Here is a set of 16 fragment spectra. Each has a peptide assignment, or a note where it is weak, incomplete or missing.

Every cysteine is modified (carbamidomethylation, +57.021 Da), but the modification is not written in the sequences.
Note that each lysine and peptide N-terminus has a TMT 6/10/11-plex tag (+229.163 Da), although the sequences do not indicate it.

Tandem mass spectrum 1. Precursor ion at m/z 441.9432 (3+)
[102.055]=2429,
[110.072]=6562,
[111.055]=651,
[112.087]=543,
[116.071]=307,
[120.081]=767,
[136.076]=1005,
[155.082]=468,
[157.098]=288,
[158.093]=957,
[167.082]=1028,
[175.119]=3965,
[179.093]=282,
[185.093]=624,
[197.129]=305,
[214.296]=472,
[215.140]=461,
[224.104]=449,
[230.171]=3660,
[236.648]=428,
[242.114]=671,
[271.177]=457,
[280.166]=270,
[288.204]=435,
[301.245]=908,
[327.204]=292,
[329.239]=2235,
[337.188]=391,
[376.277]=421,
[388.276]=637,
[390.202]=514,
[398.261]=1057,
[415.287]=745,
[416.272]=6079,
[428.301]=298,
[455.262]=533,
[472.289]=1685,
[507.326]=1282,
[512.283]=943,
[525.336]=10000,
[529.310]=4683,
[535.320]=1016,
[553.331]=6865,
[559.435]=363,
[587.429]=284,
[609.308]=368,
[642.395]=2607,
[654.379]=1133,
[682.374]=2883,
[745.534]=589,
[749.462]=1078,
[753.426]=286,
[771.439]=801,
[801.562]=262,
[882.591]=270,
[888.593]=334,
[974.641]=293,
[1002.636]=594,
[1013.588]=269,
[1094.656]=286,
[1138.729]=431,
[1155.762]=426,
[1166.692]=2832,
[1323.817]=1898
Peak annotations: 112.087 is imm(R-NH3), 120.081 is imm(F), 158.093 is y1-NH3+, 175.119 is y1+, 230.171 is whole tag, 559.435 is a1+, 587.429 is b1+, 801.562 is b3+, 888.593 is b4+, 974.641 is a5+, 1002.636 is b5+, 1323.817 is precursor+
Peptide call: KLTSNFR [about even]; KTLSNFR [about even]
Different peptides fit this precursor.

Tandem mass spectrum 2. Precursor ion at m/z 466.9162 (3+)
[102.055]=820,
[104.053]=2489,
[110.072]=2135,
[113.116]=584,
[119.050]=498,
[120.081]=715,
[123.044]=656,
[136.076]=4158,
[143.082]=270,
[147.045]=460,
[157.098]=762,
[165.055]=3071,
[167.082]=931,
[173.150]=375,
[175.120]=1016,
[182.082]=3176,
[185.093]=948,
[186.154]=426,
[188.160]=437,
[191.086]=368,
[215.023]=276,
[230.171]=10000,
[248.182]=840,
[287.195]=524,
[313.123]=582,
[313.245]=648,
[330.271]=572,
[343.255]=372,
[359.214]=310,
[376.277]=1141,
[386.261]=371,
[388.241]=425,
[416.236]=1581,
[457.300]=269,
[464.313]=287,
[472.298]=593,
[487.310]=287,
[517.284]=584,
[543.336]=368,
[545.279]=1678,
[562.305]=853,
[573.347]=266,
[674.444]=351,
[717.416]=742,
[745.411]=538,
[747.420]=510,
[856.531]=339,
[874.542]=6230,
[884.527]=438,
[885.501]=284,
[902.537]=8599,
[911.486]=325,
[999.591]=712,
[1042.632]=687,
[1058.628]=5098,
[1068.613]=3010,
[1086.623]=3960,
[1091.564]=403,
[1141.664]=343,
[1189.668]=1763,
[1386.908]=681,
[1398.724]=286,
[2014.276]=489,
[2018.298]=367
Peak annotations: 102.055 is imm(E), 104.053 is imm(M), 136.076 is imm(Y), 182.082 is y1+, 230.171 is whole tag, 287.195 is b1+, 313.123 is y2+, 388.241 is a2+, 416.236 is b2+, 517.284 is a3+, 545.279 is b3+, 874.542 is a4+, 884.527 is b4-H2O+, 902.537 is b4+, 999.591 is b5+, 1058.628 is a6+, 1068.613 is b6-H2O+, 1086.623 is b6+
Peptide call: GEEKPSMY [almost certain]
Formula: C56[13C]8H101N11[15N]2O19S | Calculated monoisotopic mass: 1397.7266 Da | Intensity explained: 65% | Bonds covered: 7 of 7 | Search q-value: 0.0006

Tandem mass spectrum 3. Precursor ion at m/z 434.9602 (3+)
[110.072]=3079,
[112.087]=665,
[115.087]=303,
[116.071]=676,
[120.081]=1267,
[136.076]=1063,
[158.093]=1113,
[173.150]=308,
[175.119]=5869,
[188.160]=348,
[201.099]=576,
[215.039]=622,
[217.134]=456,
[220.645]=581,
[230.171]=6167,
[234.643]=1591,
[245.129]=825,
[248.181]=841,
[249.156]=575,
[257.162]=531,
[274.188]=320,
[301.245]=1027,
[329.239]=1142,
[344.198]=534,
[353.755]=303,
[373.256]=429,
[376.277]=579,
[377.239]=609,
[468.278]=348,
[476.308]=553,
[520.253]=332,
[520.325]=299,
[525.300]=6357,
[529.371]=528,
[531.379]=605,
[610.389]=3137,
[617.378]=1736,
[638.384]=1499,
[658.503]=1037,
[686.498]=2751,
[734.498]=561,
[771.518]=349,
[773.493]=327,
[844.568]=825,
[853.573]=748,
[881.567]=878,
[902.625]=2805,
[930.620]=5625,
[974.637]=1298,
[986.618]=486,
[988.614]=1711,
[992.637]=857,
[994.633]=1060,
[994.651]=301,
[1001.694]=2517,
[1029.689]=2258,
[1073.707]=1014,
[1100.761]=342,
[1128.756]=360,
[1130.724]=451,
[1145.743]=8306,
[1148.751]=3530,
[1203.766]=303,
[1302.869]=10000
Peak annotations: 112.087 is imm(R-NH3), 120.081 is imm(F), 158.093 is y1-NH3+, 175.119 is y1+, 230.171 is whole tag, 257.162 is y2-NH3+, 274.188 is y2+, 301.245 is a1+, 329.239 is b1+, 344.198 is internal-PFV, 373.256 is y3+, 520.325 is y4+, 617.378 is y5+, 658.503 is a2+, 686.498 is b2+, 902.625 is a4+, 930.620 is b4+, 974.637 is y6+, 1001.694 is a5+, 1029.689 is b5+, 1100.761 is a6+, 1128.756 is b6+, 1302.869 is precursor+
Peptide call: VKPFVVR [almost certain]
Formula: C57[13C]8H109N13[15N]2O12 | Calculated monoisotopic mass: 1301.8589 Da | Intensity explained: 51% | Bonds covered: 6 of 6 | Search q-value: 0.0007

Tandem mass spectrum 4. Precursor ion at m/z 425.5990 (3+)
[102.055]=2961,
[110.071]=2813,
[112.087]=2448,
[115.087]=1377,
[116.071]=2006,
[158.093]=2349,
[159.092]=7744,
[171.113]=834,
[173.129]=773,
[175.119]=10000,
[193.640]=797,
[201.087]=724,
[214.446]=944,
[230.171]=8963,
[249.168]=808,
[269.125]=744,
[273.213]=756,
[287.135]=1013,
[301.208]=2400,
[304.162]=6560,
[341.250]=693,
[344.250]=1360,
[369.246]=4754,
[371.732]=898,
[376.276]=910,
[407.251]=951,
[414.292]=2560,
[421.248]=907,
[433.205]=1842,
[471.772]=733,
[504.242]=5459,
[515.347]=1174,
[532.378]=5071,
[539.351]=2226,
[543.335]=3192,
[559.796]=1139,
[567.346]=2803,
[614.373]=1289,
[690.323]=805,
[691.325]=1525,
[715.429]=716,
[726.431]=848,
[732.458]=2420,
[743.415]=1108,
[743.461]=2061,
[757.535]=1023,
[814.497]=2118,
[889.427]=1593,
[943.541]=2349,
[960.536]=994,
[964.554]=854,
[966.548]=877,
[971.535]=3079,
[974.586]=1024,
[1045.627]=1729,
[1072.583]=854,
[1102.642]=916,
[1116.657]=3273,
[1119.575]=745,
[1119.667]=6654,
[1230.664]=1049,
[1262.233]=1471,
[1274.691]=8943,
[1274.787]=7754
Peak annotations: 102.055 is imm(E), 112.087 is imm(R-NH3), 158.093 is y1-NH3+, 175.119 is y1+, 230.171 is whole tag, 273.213 is a1+, 301.208 is b1+, 414.292 is b2+, 532.378 is y2+, 543.335 is b3+, 614.373 is b4+, 715.429 is y4-NH3+, 732.458 is y4+, 743.415 is b5+, 974.586 is y6+, 1274.787 is precursor+
Peptide call: ALEAEKR [almost certain]
Formula: C50[13C]8H101N13[15N]2O16 | Calculated monoisotopic mass: 1273.7760 Da | Intensity explained: 36% | Bonds covered: 6 of 6 | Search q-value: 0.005

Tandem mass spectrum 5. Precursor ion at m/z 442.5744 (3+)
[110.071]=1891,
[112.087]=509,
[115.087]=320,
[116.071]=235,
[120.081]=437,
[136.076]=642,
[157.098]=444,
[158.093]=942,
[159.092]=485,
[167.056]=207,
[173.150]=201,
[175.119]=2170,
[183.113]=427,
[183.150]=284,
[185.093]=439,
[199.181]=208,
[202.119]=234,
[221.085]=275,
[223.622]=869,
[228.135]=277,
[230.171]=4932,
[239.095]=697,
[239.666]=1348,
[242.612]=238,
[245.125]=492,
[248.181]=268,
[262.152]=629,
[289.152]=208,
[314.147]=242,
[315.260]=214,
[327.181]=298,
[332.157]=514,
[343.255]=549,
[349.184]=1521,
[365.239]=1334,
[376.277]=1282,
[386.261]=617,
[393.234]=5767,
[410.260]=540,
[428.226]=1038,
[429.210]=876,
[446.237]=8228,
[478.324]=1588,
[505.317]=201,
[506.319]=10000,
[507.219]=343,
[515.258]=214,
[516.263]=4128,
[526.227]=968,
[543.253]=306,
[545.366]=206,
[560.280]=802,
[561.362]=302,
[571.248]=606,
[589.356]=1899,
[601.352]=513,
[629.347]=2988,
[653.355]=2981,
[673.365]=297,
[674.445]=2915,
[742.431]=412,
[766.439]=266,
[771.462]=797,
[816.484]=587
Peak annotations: 112.087 is imm(R-NH3), 136.076 is imm(Y), 157.098 is internal-PS-CO, 158.093 is y1-NH3+, 175.119 is y1+, 185.093 is internal-PS, 223.622 is y4++, 228.135 is internal-LN, 230.171 is whole tag, 245.125 is y2-NH3+, 262.152 is y2+, 332.157 is y3-NH3+, 349.184 is y3+, 365.239 is a1+, 393.234 is b1+, 428.226 is y4-H2O+, 429.210 is y4-NH3+, 446.237 is y4+, 478.324 is a2+, 506.319 is b2+, 543.253 is y5-NH3+, 560.280 is y5+, 589.356 is b3-CH4SO+, 653.355 is b3+, 673.365 is y6+, 766.439 is b4+, 816.484 is b5-CH4SO+
Peptide call: YIM[+15.9949]LNPSSR [almost certain]
Formula: C55[13C]4H97N14[15N]O17S | Calculated monoisotopic mass: 1324.7012 Da | Intensity explained: 66% | Bonds covered: 8 of 8 | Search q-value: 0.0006

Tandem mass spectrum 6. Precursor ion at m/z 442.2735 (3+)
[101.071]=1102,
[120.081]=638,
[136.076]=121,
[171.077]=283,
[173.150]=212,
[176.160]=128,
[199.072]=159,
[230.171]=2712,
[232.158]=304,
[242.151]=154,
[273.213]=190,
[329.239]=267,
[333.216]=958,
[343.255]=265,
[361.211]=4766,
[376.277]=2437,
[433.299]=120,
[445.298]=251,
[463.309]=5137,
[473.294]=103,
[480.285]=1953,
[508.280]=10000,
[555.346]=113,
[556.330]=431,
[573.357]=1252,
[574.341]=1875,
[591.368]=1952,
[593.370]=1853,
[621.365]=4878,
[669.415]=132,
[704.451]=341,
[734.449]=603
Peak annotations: 101.071 is imm(Q), 120.081 is imm(F), 230.171 is whole tag, 232.158 is y2++, 242.151 is internal-LQ, 333.216 is a1+, 361.211 is b1+, 376.277 is y1+, 445.298 is y2-H2O+, 463.309 is y2+, 480.285 is a2+, 508.280 is b2+, 573.357 is y3-H2O+, 574.341 is y3-NH3+, 591.368 is y3+, 593.370 is a3+, 621.365 is b3+, 704.451 is y4+, 734.449 is b4+
Peptide call: MFILQSK [highly likely]; MFLIQSK [less likely]
I/L variants: identical fragment masses.
Formula: C56[13C]8H107N11[15N]2O14S | Calculated monoisotopic mass: 1323.7990 Da | Intensity explained: 94% | Bonds covered: 6 of 6 | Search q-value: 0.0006

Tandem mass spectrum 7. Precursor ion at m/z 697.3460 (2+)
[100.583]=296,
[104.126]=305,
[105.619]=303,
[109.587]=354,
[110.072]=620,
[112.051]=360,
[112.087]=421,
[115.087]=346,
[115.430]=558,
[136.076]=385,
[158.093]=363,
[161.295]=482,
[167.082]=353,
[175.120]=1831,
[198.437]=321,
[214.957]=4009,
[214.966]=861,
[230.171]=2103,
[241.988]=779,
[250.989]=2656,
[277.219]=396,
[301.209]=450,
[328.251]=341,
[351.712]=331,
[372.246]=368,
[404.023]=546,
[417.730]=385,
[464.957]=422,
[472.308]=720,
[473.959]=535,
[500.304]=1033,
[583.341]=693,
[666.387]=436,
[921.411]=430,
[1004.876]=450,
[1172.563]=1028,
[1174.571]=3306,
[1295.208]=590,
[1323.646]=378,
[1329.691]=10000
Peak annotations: 110.072 is imm(H), 112.087 is imm(R-NH3), 136.076 is imm(Y), 158.093 is y1-NH3+, 175.120 is y1+, 230.171 is whole tag, 301.209 is b1+, 372.246 is b2+, 472.308 is a3+, 500.304 is b3+, 583.341 is b4-CH4SO+
Peptide call: AAQM[+15.9949]HSGYQR [highly likely]
Formula: C55[13C]4H93N18[15N]O18S | Calculated monoisotopic mass: 1392.6771 Da | Intensity explained: 22% | Bonds covered: 4 of 9 | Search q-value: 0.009

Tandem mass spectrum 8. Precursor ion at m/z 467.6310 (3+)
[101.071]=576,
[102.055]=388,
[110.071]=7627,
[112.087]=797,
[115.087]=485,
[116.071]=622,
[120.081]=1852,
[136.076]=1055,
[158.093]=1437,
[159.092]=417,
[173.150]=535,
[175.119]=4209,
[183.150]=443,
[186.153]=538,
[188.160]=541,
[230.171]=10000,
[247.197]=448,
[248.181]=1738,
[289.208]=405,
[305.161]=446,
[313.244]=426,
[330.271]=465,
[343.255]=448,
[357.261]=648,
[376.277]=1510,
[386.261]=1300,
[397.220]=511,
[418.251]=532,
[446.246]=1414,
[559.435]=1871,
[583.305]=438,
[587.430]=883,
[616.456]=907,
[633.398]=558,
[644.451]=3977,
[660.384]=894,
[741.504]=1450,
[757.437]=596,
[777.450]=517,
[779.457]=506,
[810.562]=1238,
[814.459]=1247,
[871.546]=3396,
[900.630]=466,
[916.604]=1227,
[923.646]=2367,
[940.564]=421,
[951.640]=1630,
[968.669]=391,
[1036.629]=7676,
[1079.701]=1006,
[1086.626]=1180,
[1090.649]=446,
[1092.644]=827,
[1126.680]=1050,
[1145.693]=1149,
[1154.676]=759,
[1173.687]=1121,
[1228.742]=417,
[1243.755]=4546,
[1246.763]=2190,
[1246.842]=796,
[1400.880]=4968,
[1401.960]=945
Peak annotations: 101.071 is imm(Q), 112.087 is imm(R-NH3), 120.081 is imm(F), 158.093 is y1-NH3+, 175.119 is y1+, 230.171 is whole tag, 305.161 is y2-NH3+, 559.435 is a1+, 587.430 is b1+, 616.456 is a2+, 644.451 is b2+, 660.384 is y5+, 741.504 is b3+, 757.437 is y6+, 814.459 is y7+, 923.646 is a5+, 951.640 is b5+, 1079.701 is b6+, 1400.880 is precursor+
Peptide call: KGPPIQFR [almost certain]
Formula: C60[13C]8H111N15[15N]2O14 | Calculated monoisotopic mass: 1399.8705 Da | Intensity explained: 43% | Bonds covered: 6 of 7 | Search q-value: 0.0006

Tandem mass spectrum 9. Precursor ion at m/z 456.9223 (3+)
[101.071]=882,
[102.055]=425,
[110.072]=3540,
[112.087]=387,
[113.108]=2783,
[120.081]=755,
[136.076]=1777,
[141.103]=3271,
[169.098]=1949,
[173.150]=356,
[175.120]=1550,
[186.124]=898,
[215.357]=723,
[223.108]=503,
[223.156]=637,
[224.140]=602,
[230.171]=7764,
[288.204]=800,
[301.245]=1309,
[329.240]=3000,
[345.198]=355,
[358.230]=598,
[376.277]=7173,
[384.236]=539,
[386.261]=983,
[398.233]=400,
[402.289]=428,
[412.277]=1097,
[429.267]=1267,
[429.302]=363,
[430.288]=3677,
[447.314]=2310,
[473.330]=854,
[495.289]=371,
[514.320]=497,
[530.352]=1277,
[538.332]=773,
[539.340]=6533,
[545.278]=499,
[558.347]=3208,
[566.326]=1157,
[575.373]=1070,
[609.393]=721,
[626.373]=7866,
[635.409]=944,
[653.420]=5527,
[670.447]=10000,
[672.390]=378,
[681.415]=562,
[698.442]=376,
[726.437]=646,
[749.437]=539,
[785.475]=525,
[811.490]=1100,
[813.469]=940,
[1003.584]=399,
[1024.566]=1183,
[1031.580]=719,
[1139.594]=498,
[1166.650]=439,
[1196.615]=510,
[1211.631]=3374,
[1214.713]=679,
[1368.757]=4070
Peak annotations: 102.055 is imm(E), 112.087 is imm(R-NH3), 136.076 is imm(Y), 175.120 is y1+, 230.171 is whole tag, 345.198 is b1+, 545.278 is b3+, 1003.584 is a5+, 1024.566 is y6+, 1031.580 is b5+, 1368.757 is precursor+
Peptide call: DAEEKYR [highly likely]
Formula: C54[13C]8H99N13[15N]2O19 | Calculated monoisotopic mass: 1367.7451 Da | Intensity explained: 17% | Bonds covered: 4 of 6 | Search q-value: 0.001

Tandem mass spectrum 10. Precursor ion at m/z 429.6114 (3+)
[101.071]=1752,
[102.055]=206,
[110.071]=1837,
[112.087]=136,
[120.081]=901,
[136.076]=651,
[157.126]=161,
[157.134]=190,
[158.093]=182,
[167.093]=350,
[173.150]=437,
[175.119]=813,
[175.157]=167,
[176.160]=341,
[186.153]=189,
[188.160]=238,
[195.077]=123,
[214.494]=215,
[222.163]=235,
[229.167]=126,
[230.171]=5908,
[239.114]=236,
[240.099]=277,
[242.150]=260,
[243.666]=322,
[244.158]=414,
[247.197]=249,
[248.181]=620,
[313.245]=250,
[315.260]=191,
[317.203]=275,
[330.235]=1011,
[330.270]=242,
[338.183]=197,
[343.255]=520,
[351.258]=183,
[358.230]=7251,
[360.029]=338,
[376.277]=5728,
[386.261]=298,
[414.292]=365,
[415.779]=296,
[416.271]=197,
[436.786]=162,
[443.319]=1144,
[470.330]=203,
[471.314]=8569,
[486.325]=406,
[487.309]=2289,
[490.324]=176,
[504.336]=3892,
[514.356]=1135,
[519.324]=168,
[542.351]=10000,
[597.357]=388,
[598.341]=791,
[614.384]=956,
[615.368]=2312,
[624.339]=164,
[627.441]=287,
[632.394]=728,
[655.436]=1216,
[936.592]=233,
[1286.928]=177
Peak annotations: 101.071 is imm(Q), 230.171 is whole tag, 242.150 is internal-LQ, 244.158 is y2-NH3++, 330.235 is a1+, 358.230 is b1+, 376.277 is y1+, 443.319 is a2+, 471.314 is b2+, 486.325 is y2-H2O+, 487.309 is y2-NH3+, 504.336 is y2+, 514.356 is a3+, 542.351 is b3+, 614.384 is y3-H2O+, 615.368 is y3-NH3+, 627.441 is a4+, 632.394 is y3+, 655.436 is b4+
Peptide call: QLALQQK [almost certain]
Formula: C52[13C]8H105N13[15N]2O15 | Calculated monoisotopic mass: 1285.8124 Da | Intensity explained: 79% | Bonds covered: 6 of 6 | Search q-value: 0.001

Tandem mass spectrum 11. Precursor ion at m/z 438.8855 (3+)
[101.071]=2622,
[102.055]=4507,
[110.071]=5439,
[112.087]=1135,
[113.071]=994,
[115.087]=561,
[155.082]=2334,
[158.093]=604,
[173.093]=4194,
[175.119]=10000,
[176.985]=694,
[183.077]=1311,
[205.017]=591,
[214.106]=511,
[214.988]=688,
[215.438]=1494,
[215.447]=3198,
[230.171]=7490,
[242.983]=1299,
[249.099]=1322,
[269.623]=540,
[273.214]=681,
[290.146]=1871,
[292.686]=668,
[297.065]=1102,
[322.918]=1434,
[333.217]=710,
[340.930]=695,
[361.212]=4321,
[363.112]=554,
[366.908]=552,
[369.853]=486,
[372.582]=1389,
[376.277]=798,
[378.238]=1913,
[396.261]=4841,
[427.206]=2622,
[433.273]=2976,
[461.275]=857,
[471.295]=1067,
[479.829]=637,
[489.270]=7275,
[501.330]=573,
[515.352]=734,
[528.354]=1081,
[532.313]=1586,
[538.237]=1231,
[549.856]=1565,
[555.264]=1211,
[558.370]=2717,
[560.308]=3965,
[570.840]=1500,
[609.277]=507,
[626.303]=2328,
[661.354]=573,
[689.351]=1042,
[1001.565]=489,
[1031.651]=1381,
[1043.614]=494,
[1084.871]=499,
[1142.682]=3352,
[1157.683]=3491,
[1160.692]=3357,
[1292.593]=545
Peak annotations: 101.071 is imm(Q), 102.055 is imm(E), 110.071 is imm(H), 112.087 is imm(R-NH3), 158.093 is y1-NH3+, 175.119 is y1+, 214.106 is y3++, 230.171 is whole tag, 269.623 is y4-NH3++, 290.146 is y2+, 333.217 is a1+, 361.212 is b1+, 427.206 is y3+, 461.275 is a2+, 489.270 is b2+, 532.313 is a3+, 538.237 is y4-NH3+, 555.264 is y4+, 560.308 is b3+, 609.277 is y5-NH3+, 626.303 is y5+, 661.354 is a4+, 689.351 is b4+
Peptide call: MQAEAQHDR [almost certain]
Formula: C50[13C]4H88N17[15N]O18S | Calculated monoisotopic mass: 1313.6349 Da | Intensity explained: 51% | Bonds covered: 8 of 8 | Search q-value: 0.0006

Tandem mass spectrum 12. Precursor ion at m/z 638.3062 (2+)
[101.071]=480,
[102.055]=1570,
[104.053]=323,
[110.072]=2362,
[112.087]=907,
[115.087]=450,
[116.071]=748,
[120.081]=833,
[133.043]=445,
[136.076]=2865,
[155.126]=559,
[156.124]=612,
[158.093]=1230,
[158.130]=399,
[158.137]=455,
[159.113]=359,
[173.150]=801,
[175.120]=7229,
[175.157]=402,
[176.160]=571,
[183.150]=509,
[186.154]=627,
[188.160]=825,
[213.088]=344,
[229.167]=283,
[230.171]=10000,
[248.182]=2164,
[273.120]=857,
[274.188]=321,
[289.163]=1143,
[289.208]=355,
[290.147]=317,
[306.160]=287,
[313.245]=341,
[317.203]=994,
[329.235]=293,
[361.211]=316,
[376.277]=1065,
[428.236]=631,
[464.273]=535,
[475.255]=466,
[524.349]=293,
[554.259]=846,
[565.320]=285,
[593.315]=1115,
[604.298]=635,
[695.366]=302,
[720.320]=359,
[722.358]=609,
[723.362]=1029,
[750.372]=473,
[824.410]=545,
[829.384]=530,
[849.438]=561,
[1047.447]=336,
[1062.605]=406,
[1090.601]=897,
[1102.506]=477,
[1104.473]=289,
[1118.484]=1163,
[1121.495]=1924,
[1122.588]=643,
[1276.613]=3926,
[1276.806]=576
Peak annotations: 102.055 is imm(E), 112.087 is imm(R-NH3), 120.081 is imm(F), 136.076 is imm(Y), 158.093 is y1-NH3+, 175.120 is y1+, 230.171 is whole tag, 273.120 is y2-NH3+, 289.208 is a1+, 290.147 is y2+, 317.203 is b1+, 464.273 is b2+, 554.259 is y4+, 565.320 is a3+, 593.315 is b3+, 722.358 is b4+
Peptide call: SFEETYDR [almost certain]
Formula: C53[13C]4H83N12[15N]O20 | Calculated monoisotopic mass: 1274.5982 Da | Intensity explained: 47% | Bonds covered: 6 of 7 | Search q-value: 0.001

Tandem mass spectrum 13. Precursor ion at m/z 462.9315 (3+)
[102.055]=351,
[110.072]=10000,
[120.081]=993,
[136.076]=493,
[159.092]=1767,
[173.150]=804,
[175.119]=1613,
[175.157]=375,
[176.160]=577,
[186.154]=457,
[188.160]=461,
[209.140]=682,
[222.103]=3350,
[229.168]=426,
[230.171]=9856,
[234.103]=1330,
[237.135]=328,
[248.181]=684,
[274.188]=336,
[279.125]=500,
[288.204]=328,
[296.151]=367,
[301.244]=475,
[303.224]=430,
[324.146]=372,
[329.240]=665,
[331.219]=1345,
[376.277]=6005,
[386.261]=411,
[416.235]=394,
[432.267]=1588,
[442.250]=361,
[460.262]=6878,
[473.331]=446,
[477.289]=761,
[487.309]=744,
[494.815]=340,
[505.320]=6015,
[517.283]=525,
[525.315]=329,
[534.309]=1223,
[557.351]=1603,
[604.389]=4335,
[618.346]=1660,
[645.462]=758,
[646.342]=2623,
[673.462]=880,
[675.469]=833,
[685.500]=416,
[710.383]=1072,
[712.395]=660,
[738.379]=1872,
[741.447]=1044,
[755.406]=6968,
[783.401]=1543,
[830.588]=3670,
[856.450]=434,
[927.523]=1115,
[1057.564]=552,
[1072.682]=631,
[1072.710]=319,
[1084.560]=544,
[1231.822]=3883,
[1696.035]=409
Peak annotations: 102.055 is imm(E), 110.072 is imm(H), 159.092 is imm(W), 209.140 is internal-HV-CO, 230.171 is whole tag, 237.135 is internal-HV, 296.151 is internal-WH-CO, 303.224 is a1+, 324.146 is internal-WH, 331.219 is b1+, 376.277 is y1+, 432.267 is a2+, 442.250 is b2-H2O+, 460.262 is b2+, 487.309 is y2-H2O+, 505.320 is y2+, 604.389 is y3+, 618.346 is a3+, 646.342 is b3+, 741.447 is y4+, 755.406 is a4+, 783.401 is b4+, 927.523 is y5+
Peptide call: TEWHVEK [almost certain]
Formula: C58[13C]8H101N13[15N]2O17 | Calculated monoisotopic mass: 1385.7709 Da | Intensity explained: 64% | Bonds covered: 6 of 6 | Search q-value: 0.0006

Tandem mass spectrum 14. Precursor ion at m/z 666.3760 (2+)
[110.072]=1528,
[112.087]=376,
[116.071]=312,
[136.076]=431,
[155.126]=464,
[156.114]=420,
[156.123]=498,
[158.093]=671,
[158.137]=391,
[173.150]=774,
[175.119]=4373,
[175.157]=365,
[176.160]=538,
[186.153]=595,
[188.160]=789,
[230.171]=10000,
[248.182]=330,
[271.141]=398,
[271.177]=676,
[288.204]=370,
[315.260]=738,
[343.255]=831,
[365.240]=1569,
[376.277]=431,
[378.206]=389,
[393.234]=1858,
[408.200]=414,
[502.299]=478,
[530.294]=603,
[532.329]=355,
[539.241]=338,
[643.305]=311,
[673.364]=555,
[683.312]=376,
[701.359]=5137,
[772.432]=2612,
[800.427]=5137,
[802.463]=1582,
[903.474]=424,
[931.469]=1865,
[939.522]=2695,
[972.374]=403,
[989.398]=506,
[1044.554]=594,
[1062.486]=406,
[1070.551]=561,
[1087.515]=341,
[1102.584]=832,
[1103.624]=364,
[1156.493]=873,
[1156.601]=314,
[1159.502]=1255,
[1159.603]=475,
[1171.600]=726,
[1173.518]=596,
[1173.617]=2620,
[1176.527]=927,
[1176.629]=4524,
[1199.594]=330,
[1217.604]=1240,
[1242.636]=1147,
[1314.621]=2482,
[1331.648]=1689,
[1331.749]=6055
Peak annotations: 110.072 is imm(H), 112.087 is imm(R-NH3), 136.076 is imm(Y), 158.093 is y1-NH3+, 175.119 is y1+, 230.171 is whole tag, 271.141 is internal-GNV, 271.177 is y2-NH3+, 288.204 is y2+, 365.240 is a1+, 393.234 is b1+, 408.200 is internal-HGNV, 502.299 is a2+, 530.294 is b2+, 532.329 is y4+, 673.364 is a4+, 701.359 is b4+, 772.432 is a5+, 800.427 is b5+, 802.463 is y7+, 903.474 is a6+, 931.469 is b6+, 939.522 is y8+, 1044.554 is b7+, 1331.749 is precursor+
Peptide call: YHGNVMLLR [almost certain]
Formula: C57[13C]4H99N16[15N]O14S | Calculated monoisotopic mass: 1330.7383 Da | Intensity explained: 62% | Bonds covered: 7 of 8 | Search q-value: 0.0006

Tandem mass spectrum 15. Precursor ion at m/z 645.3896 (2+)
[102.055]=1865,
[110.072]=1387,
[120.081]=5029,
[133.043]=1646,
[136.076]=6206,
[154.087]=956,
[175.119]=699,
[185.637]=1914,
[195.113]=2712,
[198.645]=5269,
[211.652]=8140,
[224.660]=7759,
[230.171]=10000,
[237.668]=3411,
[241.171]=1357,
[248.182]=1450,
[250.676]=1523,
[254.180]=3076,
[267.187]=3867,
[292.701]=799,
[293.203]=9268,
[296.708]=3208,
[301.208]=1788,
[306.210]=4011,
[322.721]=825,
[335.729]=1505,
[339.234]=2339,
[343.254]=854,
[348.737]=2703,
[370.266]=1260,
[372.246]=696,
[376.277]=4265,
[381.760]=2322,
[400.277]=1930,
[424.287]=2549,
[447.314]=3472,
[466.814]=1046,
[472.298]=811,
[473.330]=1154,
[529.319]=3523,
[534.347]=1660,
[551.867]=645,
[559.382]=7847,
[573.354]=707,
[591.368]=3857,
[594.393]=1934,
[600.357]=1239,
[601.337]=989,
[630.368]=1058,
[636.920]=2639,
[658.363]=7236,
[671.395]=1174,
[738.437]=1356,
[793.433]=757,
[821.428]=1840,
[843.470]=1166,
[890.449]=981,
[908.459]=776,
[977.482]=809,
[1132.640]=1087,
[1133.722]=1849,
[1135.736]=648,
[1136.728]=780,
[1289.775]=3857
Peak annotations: 102.055 is imm(E), 230.171 is whole tag, 343.254 is b1+, 376.277 is y1+, 447.314 is y2+, 472.298 is b2+, 601.337 is b3+, 843.470 is b5+, 1289.775 is precursor+
Peptide call: LEELEAK [about even]; LEEIEAK [about even]
I/L variants: identical fragment masses.

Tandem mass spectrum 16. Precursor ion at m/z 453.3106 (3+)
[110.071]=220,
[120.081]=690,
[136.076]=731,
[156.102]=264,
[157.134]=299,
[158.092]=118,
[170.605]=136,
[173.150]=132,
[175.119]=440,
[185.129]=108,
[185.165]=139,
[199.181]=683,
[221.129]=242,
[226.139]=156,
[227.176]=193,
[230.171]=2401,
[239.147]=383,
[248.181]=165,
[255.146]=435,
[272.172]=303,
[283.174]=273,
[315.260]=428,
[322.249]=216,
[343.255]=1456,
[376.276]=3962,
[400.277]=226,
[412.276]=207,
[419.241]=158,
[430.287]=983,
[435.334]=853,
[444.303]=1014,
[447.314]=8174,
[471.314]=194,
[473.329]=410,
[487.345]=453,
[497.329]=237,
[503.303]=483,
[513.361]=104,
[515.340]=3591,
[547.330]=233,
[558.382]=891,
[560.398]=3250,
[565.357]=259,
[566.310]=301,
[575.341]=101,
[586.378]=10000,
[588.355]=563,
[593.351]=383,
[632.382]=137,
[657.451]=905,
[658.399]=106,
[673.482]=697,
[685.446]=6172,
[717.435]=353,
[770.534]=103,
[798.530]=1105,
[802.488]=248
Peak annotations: 157.134 is internal-LA-CO, 185.129 is internal-LA, 199.181 is internal-LL-CO, 227.176 is internal-LL, 230.171 is whole tag, 315.260 is a1+, 343.255 is b1+, 376.276 is y1+, 430.287 is y2-NH3+, 444.303 is b2+, 447.314 is y2+, 487.345 is a3+, 497.329 is b3-H2O+, 515.340 is b3+, 558.382 is a4+, 560.398 is y3+, 586.378 is b4+, 657.451 is a5+, 673.482 is y4+, 685.446 is b5+, 770.534 is a6+, 798.530 is b6+
Peptide call: LTAAVLLAK [almost certain]
Formula: C58[13C]8H118N12[15N]2O15 | Calculated monoisotopic mass: 1356.9110 Da | Intensity explained: 82% | Bonds covered: 8 of 8 | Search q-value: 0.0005

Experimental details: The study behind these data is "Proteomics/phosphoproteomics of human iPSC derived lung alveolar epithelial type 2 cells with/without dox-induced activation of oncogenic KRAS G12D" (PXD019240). Source organism: Homo sapiens. The sample was digested using trypsin. Instrument = Q Exactive HF-X. The software merged each recognised isotope cluster into one peak at charge 1.